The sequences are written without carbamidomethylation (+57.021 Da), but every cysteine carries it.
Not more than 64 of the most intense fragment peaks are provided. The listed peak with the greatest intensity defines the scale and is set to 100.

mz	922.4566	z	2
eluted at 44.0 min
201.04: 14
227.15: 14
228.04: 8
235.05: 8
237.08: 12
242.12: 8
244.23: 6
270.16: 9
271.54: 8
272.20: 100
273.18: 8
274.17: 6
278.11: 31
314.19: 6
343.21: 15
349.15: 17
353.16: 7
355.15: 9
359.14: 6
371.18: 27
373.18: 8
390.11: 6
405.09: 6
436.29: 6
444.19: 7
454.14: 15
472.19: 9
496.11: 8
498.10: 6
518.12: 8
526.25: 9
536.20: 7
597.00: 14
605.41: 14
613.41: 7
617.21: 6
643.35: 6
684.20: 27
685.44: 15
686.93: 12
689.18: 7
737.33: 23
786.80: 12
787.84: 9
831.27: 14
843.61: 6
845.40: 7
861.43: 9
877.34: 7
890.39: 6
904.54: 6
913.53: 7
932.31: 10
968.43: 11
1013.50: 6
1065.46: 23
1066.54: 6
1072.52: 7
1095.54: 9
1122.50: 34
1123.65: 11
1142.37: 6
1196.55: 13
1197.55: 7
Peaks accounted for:
y2	278.11
y3	349.15
y4	496.11
y6	684.20
y7	831.27
y8	968.43
y9	1065.46
y10	1122.50
y11^2+	605.41
y12^2+	686.93
y13^2+	737.33
y14^2+	786.80
y15^2+	843.61
b3	272.20
b4	371.18
b5	472.19
b10	1013.50
b4-H2O	353.16
b5-H2O	454.14
b6-H2O	617.21
a3	244.23
a4	343.21
a5	444.19
p-H2O^2+	913.53
y9 13C	1066.54
y10 13C	1123.65
Likeliest peptide: TGLVTYSGPHFSTFAMK (0.99)
Mods: none
Calculated mass: 1842.8975 Da
Error: +0.6 ppm
Taxon: Bacillus subtilis
Neutral mass: 1842.899 Da
Residues whose order the peaks leave open: T1-G2, S12-T13, M16-K17

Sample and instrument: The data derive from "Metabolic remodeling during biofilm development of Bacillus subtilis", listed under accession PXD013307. Organism: Bacillus subtilis subsp. subtilis NCIB 3610 = ATCC 6051 = DSM 10. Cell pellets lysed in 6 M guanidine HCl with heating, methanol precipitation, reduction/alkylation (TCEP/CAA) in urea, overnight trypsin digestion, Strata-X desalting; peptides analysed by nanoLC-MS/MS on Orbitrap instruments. The peptides come from proteins digested with trypsin. Precursor fragmentation: HCD. Fragment masses are of low resolution, good to about 0.5 m/z.